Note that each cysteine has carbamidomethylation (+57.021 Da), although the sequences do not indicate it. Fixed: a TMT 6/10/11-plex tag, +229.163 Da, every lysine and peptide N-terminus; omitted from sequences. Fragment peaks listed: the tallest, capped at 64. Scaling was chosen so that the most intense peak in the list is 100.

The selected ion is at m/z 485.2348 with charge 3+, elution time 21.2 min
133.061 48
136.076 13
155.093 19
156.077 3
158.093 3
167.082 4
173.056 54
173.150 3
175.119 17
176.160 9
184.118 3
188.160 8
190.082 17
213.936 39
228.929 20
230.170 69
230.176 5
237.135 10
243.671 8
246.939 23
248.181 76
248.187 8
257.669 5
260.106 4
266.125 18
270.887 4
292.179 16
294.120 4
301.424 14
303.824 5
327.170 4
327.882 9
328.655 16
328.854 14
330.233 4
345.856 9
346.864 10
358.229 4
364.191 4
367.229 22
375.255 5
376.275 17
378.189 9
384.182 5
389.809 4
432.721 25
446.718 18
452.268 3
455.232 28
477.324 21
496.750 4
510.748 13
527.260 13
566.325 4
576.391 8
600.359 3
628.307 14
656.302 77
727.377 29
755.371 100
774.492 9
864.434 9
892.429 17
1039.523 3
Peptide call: HCEVHQMIGN
Conf.: 0.99
Mods: only the fixed ones
Chemical formula: C57[13C]4H97N18[15N]O18S2
Monoisotopic mass: 1452.6805 Da
Precursor mass error: +1.4 ppm
Backbone bonds with an ion: 8 of 9
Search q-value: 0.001
Protein: Glycerophosphocholine cholinephosphodiesterase ENPP6 (Enpp6, Q8BGN3)
Residues: 83-92
Species: Mus musculus
Neutral mass: 1452.683 Da
Specificity: one end was not made by the enzyme
Residues whose order the peaks leave open: M7-I8
Explained peaks: {"133.06": "y1", "190.08": "y2", "367.23": "b1", "184.12": "b1^2", "527.26": "b2", "656.30": "b3", "328.66": "b3^2", "755.37": "b4", "378.19": "b4^2", "892.43": "b5", "446.72": "b5^2", "510.75": "b6^2", "173.06": "y2-17", "628.31": "a3", "727.38": "a4", "864.43": "a5", "230.17": "cleaved tag"}

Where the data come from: The biological source of the sample is Mus musculus. The sample: run type: fraction series; material: hippocampus; time: 12 months of age; extract: RIPA-insoluble fraction (8 M urea, 2% SDS); tmt mix: wild type and N40K transgenic; fraction: 32. Peptides were produced with trypsin as the protease. The fragmentation method was HCD, and the measurements were made on Q Exactive HF.